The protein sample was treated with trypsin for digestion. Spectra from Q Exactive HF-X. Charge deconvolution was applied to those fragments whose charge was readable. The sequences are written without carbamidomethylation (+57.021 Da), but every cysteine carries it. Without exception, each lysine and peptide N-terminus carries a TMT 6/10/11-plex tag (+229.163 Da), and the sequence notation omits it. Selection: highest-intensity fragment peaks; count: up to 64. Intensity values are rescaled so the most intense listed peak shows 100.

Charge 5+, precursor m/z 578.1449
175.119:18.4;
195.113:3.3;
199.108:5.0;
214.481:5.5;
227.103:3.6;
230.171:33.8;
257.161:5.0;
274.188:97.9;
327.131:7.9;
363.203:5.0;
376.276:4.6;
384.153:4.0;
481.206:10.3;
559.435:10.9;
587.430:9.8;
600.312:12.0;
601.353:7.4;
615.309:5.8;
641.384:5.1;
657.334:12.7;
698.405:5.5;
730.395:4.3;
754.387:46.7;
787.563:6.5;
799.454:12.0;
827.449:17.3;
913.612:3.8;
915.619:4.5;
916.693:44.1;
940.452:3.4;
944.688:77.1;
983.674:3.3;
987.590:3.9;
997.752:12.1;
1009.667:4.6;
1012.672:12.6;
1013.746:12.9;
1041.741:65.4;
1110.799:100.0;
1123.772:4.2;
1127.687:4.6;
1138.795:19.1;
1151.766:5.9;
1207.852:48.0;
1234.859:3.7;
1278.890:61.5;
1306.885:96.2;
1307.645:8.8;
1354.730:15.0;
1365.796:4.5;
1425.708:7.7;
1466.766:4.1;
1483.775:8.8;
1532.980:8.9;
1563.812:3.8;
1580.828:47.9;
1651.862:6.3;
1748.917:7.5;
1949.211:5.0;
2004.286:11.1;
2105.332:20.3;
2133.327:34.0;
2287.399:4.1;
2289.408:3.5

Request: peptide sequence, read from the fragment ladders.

The precursor has m/z 578.1449 and charge 5+, which gives a neutral mass of 2885.688 Da.

The y ladder begins at 19.018 (water plus a proton) and is read from the C-terminus:
y1 175.119: +156.101 = R
y2 274.188: +99.069 = V
y 600.312: +326.124 = perhaps Y + Y
y 657.334: +57.022 = G
y 754.387: +97.053 = P
y 940.452: +186.065 = a gap (could be W, or A + D, or E + G, in either order)
y 1354.730: +414.278 = a gap (could be G + K(+229.16), in either order)
y 1483.775: +129.045 = E
y 1580.828: +97.053 = P
y 1651.862: +71.034 = A
y 1748.917: +97.055 = P
From: last y ion; to: whole peptide (MH+); difference: 1137.78 = an open gap

Start at 1.007 (a proton) and follow the b series from the N-terminus:
b1 587.430: +586.423 = K(+229.16) with the terminal +229.16
b2 944.688: +357.258 = K(+229.16)
b3 1041.741: +97.053 = P
b4 1138.795: +97.054 = P
b6 1306.885: +168.090 = a gap (could be A + P, in either order)
b8 1532.980: +226.095 = a gap (could be E + P, in either order)
b 2004.286: +471.306 = a gap (could be K(+229.16) + N, in either order)
b 2133.327: +129.041 = E
b 2287.399: +154.072 = a gap (could be G + P, in either order)

Across the two ladders, b 2004.286 to the complement of y 940.452: 57.04 = G

Partial sequence: KKPPPAPE<414.278>GEPG<326.124>VR.

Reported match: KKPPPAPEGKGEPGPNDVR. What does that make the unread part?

GK(tmt) weighs 414.279, for the gap of 414.278.
PND weighs 326.123, for the gap of 326.124.
Total: 2885.690 Da calculated, 2885.688 Da from the precursor.

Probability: 0.99
Peak identities: 175.119 [y1], 274.188 [y2], 195.113 [y3++], 600.312 [y5], 657.334 [y6], 754.387 [y7], 940.452 [y9], 1354.730 [y11], 1483.775 [y12], 1580.828 [y13], 1651.862 [y14], 1748.917 [y15], 587.430 [b1], 944.688 [b2], 1041.741 [b3], 1138.795 [b4], 1306.885 [b6], 1532.980 [b8], 2004.286 [b11], 2133.327 [b12], 2287.399 [b14], 257.161 [y2-NH3], 1563.812 [y13-NH3], 559.435 [a1], 916.693 [a2], 1013.746 [a3], 1110.799 [a4], 1278.890 [a6], 2105.332 [a12], 199.108 [int PE-CO], 227.103 [int PE], 327.131 [int PND], 363.203 [int PPPA], 384.153 [int GPND], 481.206 [int PGPND], 601.353 [int EGKG], 641.384 [int PEGK], 698.405 [int PEGKG], 827.449 [int PEGKGE], 230.171 [whole tag]